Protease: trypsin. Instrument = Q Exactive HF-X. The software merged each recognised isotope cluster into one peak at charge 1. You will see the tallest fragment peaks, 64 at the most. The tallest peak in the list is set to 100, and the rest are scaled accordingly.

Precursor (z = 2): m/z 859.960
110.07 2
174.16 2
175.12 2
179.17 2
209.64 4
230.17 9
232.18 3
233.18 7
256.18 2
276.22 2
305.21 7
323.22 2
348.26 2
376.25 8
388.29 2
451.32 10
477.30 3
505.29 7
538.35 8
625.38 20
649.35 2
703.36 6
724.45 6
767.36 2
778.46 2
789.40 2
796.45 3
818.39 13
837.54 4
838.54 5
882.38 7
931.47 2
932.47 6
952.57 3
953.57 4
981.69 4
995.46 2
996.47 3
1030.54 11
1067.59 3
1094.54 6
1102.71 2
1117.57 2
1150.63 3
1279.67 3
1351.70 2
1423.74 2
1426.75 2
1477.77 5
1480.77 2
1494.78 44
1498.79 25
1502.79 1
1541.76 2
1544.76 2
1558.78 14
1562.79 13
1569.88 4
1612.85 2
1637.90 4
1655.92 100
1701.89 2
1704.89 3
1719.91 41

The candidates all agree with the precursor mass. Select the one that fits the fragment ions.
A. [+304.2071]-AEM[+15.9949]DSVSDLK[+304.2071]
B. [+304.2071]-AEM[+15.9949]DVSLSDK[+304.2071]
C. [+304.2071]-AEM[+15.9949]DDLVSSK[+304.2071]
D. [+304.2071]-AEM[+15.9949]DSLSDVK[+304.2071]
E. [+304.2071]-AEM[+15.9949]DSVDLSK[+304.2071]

C, that is, [+304.2071]-AEM[+15.9949]DDLVSSK[+304.2071]. Compare the matched b and y ions: 6 for A, 6 for B, 13 for C, 6 for D and 7 for E.

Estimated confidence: 0.99
Peaks accounted for: 451.32 y1 +K[+304.2071], 538.35 y2 +S, 625.38 y3 +S, 724.45 y4 +V, 837.54 y5 +L, 952.57 y6 +D, 1067.59 y7 +D, 376.25 b1 +[+304.2071]-A, 505.29 b2 +E, 767.36 b4 +M[+15.9949]D, 882.38 b5 +D, 995.46 b6 +L, 1094.54 b7 +V, 1150.63 y8-CH4SO, 1279.67 y9-CH4SO, 703.36 b4-CH4SO, 818.39 b5-CH4SO, 931.47 b6-CH4SO, 1030.54 b7-CH4SO, 1117.57 b8-CH4SO, 348.26 a1, 477.30 a2, 305.21 tag ion, 838.54 y5 iso1